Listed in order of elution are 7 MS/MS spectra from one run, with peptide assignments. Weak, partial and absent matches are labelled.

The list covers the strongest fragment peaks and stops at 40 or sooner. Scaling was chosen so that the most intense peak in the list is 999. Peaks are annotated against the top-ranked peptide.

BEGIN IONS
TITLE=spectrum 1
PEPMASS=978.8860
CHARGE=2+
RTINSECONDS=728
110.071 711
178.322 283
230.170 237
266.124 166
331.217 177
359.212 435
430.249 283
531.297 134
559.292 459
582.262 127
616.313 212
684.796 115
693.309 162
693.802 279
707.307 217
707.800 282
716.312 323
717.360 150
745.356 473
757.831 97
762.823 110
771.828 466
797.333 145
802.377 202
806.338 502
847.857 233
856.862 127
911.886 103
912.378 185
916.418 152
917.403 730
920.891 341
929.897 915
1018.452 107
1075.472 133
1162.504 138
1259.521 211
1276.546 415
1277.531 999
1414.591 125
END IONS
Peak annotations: 110.071: immonium H | 230.170: cleaved tag | 266.124: HQ internal | 331.217: a1 | 359.212: b1 | 430.249: b2 | 531.297: a3 | 559.292: b3 | 616.313: b4 | 707.307: b12^2 | 717.360: a5 | 745.356: b5 | 762.823: b13-NH3^2 | 802.377: b6 | 916.418: b7 | 929.897: prec-H3PO4^2 | 1259.521: b11-NH3 | 1276.546: b11
Likeliest peptide: [TMT6plex]-EAEGEGNTGSDHQS[Phospho]TE [50%] / [TMT6plex]-EAEGEGNTGSDHQST[Phospho]E [50%]
The peaks do not settle the modification site.
Observed mass: 1955.757 Da

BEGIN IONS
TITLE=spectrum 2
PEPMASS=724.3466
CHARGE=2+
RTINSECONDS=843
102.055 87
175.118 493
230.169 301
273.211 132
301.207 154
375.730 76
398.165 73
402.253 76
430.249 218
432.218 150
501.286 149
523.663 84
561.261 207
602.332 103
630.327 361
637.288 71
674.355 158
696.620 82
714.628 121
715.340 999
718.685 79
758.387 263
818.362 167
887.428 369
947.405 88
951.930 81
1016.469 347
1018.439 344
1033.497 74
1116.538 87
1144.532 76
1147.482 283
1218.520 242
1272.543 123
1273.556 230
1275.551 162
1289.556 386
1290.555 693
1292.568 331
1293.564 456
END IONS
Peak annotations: 102.055: immonium E | 175.118: y1 | 230.169: cleaved tag | 273.211: a1 | 301.207: b1 | 402.253: a2 | 430.249: b2 | 432.218: y3 | 501.286: b3 | 561.261: y4 | 602.332: a4 | 630.327: b4 | 715.340: prec-H2O^2 | 758.387: b5 | 818.362: y6 | 887.428: b6 | 947.405: y7 | 1016.469: b7 | 1018.439: y8 | 1116.538: a8 | 1144.532: b8 | 1147.482: y9
Likeliest peptide: [TMT6plex]-AQ[Deamidated]AEQEEQER [99%]
Intensity explained: 61%; Backbone bonds with an ion: 9 of 9; Observed mass: 1446.679 Da

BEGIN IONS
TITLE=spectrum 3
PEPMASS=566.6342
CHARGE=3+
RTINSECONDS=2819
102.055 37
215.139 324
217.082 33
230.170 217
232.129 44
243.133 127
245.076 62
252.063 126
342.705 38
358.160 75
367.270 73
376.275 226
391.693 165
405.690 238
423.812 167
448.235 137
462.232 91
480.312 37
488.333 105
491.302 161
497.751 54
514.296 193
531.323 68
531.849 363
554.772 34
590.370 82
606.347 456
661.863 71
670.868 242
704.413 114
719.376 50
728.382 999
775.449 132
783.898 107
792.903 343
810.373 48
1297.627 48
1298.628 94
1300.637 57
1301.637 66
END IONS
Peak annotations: 102.055: immonium E | 215.139: a2 | 217.082: SE internal | 230.170: cleaved tag | 243.133: b2 | 245.076: ED internal | 358.160: b3 | 367.270: y2^2 | 376.275: y1 | 423.812: y3^2 | 488.333: y4^2 | 531.849: y5^2 | 606.347: y6^2 | 661.863: y7-H2O^2 | 670.868: y7^2 | 719.376: y8-H2O^2 | 728.382: y8^2 | 783.898: y9-H2O^2 | 792.903: y9^2
Likeliest peptide: LEDEC[Methylthio]SELK[TMT6plex]K[TMT6plex] [99%]
Intensity explained: 67%; Backbone bonds with an ion: 9 of 9; Observed mass: 1696.881 Da

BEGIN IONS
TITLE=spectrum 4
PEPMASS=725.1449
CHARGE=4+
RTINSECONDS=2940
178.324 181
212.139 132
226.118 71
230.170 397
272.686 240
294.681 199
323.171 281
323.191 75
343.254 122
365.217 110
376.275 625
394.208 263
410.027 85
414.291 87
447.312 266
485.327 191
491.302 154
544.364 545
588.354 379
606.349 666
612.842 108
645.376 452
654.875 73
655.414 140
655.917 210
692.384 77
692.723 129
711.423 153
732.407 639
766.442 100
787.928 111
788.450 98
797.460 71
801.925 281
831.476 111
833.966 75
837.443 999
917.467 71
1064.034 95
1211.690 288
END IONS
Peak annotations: 226.118: PQ internal | 230.170: cleaved tag | 294.681: y3^2 | 323.171: PPQ internal | 323.191: y4^2 | 343.254: b1 | 365.217: PPVA internal | 376.275: y1 | 394.208: APPQ internal | 491.302: y2 | 588.354: y3 | 606.349: b10-H3PO4^2 | 612.842: y10^2 | 645.376: y4 | 654.875: b11-H3PO4^2 | 732.407: y5 | 788.450: b14-H3PO4^2 | 801.925: b13^2 | 831.476: y6 | 837.443: b14^2 | 1211.690: b10-H3PO4
Likeliest peptide: [TMT6plex]-LSAVSSRPTT[Phospho]PPVAPPQAVSGPN[Deamidated]K[TMT6plex] [90%]
Intensity explained: 68%; Backbone bonds with an ion: 9 of 23; Observed mass: 2896.550 Da

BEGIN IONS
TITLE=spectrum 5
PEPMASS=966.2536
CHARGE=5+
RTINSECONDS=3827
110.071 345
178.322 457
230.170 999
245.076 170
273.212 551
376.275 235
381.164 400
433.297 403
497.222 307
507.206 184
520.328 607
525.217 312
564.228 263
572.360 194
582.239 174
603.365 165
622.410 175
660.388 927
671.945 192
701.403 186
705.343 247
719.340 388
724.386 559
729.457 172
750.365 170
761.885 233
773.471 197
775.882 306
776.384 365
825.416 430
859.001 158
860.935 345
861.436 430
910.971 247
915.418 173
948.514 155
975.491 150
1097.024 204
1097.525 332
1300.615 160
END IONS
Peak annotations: 110.071: immonium H | 230.170: cleaved tag | 376.275: y1 | 433.297: y2 | 520.328: y3 | 572.360: DVK[TMT6plex] internal | 603.365: y4-CH4SO | 660.388: y5-CH4SO | 701.403: EDVK[TMT6plex] internal | 719.340: b18^3 | 724.386: y5 | 773.471: y6-CH4SO
Likeliest peptide: [TMT6plex]-C[Methylthio]GS[Phospho]GPVHISGQHLVAVEEDAESEDEDEEDVK[TMT6plex]LLGM[Oxidation]SGK[TMT6plex] at M+2 [25%] / [TMT6plex]-C[Methylthio]GSGPVHISGQHLVAVEEDAES[Phospho]EDEDEEDVK[TMT6plex]LLGM[Oxidation]SGK[TMT6plex] at M+2 [20%] / [TMT6plex]-C[Methylthio]GSGPVHIS[Phospho]GQHLVAVEEDAESEDEDEEDVK[TMT6plex]LLGM[Oxidation]SGK[TMT6plex] at M+2 [10%]
The peaks do not settle the modification site.
Observed mass: 4826.232 Da (M+2 peak)

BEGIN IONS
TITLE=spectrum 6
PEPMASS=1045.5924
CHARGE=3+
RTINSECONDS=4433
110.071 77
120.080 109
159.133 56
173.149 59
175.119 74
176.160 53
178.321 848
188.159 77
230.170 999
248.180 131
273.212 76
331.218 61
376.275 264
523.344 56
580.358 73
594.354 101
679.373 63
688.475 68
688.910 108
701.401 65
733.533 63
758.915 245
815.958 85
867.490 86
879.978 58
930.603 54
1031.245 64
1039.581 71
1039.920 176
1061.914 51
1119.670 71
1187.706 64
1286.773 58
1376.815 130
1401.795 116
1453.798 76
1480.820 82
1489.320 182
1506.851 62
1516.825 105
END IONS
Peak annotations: 230.170: cleaved tag | 331.218: b1 | 376.275: y1 | 594.354: b6^2 | 688.475: b2 | 688.910: y8^2 | 701.401: b8^2 | 733.533: y2 | 758.915: b9^2 | 867.490: y11^2 | 879.978: b11^2 | 930.603: b4 | 1039.581: prec-H2O^3 | 1039.920: prec-NH3^3 | 1119.670: y5 | 1187.706: b6 | 1286.773: b7 | 1376.815: y8 | 1401.795: b8 | 1516.825: b9
Likeliest peptide: [TMT6plex]-TK[TMT6plex]LEQQ[Deamidated]VDDLEGSLEQEK[TMT6plex]K[TMT6plex] [60%] / [TMT6plex]-TK[TMT6plex]LEQ[Deamidated]QVDDLEGSLEQEK[TMT6plex]K[TMT6plex] [35%]
The peaks do not settle the modification site.
Observed mass: 3133.755 Da

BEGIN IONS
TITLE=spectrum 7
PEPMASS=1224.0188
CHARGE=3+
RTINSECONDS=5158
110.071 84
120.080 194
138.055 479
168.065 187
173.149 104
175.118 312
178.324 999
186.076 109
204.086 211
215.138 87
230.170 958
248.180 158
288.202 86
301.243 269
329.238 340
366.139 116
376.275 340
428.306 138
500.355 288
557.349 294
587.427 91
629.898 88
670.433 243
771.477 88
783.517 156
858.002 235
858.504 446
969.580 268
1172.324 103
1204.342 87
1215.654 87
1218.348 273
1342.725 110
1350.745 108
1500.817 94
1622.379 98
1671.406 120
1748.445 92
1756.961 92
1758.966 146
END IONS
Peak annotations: 175.118: y1 | 230.170: cleaved tag | 288.202: y2 | 301.243: a1 | 329.238: b1 | 428.306: b2 | 500.355: y4 | 557.349: b3 | 670.433: b4 | 771.477: y6 | 783.517: b5 | 858.002: y12^2 | 858.504: y12^2+i | 969.580: b7 | 1350.745: y21^2
Likeliest peptide: [TMT6plex]-VVELLADIVQNSSLEDSQIEK[TMT6plex]ERDVILR at M+1 [75%] / [TMT6plex]-VVELLADIVQN[Deamidated]SSLEDSQIEK[TMT6plex]ERDVILR [10%]
Deamidation and a 13C precursor both add about 1 Da.
Observed mass: 3669.035 Da (M+1 peak)

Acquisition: The sample is from Mus musculus. Experimental condition: strain: C57BL/6J; material: quadriceps muscle; extract: TiO2 phosphopeptide enrichment (acetyl-lysine flow-through); sex: female; mixed groups: young, aged, aged + Corylin, pooled reference. Protease used: trypsin. Instrument used: Orbitrap Fusion Lumos.